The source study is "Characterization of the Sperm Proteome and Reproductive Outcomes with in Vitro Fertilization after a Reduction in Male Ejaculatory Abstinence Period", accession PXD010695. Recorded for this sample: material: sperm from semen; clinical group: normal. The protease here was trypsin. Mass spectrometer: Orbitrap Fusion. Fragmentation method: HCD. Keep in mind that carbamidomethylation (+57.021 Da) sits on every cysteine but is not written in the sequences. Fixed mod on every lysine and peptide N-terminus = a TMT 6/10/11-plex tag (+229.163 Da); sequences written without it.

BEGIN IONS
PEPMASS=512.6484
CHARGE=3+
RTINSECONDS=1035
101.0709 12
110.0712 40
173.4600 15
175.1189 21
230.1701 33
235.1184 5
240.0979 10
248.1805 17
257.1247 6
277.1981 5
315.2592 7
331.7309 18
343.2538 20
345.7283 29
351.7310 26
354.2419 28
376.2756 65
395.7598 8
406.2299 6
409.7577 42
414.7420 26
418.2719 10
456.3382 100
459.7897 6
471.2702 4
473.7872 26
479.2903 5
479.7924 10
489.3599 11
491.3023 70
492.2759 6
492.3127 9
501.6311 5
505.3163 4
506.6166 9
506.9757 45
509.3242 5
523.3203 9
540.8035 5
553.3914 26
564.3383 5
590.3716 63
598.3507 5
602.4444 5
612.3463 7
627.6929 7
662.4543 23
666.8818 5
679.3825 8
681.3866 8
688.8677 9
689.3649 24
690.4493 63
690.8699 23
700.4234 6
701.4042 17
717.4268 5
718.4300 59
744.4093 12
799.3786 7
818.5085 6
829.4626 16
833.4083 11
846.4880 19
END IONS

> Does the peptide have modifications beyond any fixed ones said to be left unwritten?
No reportable modification.

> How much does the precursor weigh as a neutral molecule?
Mass (neutral) 1534.923 Da, computed as (m/z − 1.00728) × 3.

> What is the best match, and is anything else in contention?
LLYAGADVQK
Conf.: good, 90%
Runners-up: none

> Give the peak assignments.
376.2756 (y1), 718.4300 (y4), 846.4880 (y6), 540.8035 (y8^2), 343.2538 (b1), 456.3382 (b2), 700.4234 (y4-18), 701.4042 (y4-17), 829.4626 (y6-17), 414.7420 (y6-18^2), 315.2592 (a1), 101.0709 (immonium Q), 230.1701 (whole tag)

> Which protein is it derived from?
Ankyrin repeat and SOCS box protein 5 (ASB5, Q8WWX0), residues 220 to 229.

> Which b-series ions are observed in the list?
b1 and b2.

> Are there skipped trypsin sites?
None present.